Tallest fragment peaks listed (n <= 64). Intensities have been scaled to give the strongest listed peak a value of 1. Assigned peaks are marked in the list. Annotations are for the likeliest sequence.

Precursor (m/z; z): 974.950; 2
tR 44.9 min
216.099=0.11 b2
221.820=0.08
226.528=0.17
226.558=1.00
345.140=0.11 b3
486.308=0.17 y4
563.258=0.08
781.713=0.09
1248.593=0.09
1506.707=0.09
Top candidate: NTEVEEC[+57.0215]ADTTNVPTIR
Confidence: low
Observed mass: 1947.885 Da

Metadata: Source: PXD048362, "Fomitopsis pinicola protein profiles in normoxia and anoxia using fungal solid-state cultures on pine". The sample under study is from Fomitopsis pinicola. The protein sample was treated with trypsin for digestion. Which instrument? Orbitrap Exploris 480.